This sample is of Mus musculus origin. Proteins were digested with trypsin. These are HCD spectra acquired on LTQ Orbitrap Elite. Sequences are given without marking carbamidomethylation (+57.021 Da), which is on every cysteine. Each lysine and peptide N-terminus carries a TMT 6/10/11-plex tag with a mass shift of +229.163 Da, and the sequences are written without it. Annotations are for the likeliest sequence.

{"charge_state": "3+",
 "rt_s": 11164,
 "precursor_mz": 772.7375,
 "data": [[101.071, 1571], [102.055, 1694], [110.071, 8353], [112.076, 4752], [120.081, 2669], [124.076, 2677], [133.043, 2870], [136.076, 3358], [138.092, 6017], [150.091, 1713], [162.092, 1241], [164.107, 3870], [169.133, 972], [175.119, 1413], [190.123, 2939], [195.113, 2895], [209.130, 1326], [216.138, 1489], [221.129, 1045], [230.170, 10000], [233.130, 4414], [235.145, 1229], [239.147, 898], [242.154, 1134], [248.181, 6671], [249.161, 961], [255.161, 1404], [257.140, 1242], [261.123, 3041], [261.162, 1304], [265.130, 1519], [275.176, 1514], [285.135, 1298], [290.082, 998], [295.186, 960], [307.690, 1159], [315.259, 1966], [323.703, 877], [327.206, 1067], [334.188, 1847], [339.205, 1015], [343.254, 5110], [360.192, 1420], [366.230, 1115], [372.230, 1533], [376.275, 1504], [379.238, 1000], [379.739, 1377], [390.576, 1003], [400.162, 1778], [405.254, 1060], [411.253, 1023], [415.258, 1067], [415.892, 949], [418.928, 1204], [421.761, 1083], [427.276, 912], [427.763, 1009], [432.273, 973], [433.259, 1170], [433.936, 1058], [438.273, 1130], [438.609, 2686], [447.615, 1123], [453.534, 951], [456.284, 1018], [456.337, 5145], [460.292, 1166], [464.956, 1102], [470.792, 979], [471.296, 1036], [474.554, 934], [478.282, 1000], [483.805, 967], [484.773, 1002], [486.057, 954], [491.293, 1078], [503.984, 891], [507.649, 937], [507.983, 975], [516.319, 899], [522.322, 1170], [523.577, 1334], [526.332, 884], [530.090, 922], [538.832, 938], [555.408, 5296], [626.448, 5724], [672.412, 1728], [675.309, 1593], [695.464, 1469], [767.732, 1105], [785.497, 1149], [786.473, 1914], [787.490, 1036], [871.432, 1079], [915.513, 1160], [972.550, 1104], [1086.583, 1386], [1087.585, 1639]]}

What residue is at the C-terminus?
Valine, written V.

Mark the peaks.
675.309	y6
871.432	y8
343.254	b1
456.337	b2
555.408	b3
626.448	b4
786.473	b5
915.513	b6
1086.583	b8
315.259	a1
334.188	internal PVH
360.192	internal PYV
400.162	internal HFD
433.259	internal VPVH
102.055	immonium E
110.071	immonium H
120.081	immonium F
133.043	immonium C(cam)
136.076	immonium Y
230.170	cleaved tag
1087.585	b8+i

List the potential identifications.
IIVACEGNPYVPVHFDASV
Confidence: 0.99

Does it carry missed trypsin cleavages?
None were missed.

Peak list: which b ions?
b1, b2, b3, b4, b5, b6 and b8.

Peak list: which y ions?
y6 and y8.

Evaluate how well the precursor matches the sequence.
The expected m/z is 772.7347, making the error +3.6 ppm.